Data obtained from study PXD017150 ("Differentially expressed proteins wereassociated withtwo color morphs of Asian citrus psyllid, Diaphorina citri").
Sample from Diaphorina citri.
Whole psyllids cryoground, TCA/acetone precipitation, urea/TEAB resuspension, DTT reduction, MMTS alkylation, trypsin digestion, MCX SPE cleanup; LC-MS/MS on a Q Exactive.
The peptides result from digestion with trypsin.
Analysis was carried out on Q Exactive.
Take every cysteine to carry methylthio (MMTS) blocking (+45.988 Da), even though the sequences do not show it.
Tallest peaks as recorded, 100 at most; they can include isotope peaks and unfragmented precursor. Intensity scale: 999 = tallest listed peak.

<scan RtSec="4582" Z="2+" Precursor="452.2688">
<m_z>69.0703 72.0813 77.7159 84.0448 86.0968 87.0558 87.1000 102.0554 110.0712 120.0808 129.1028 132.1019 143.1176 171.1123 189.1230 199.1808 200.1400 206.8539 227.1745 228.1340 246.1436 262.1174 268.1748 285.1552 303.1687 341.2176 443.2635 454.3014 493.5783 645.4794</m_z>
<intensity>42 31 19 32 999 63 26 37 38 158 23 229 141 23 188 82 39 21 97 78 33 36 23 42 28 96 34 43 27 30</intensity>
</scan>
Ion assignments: 132.1019 y1 | 189.1230 y2 | 246.1436 y3 | 303.1687 y4 | 227.1745 b2 | 341.2176 b3 | 454.3014 b4 | 171.1123 y2-H2O | 228.1340 y3-H2O | 285.1552 y4-H2O | 199.1808 a2 | 443.2635 p-H2O++ | 262.1174 int FGG | 86.0968 Imm-L/I | 87.0558 Imm-N | 120.0808 Imm-F | 87.1000 Imm-L/I isotope
First choice: ILNLFGGGI
P(correct): 99%
Calculated mass: 902.5226 Da
Matched intensity: 82%
Bond coverage: 7 of 8
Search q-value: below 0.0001
Neutral mass: 902.523 Da
Order not shown by the fragments: none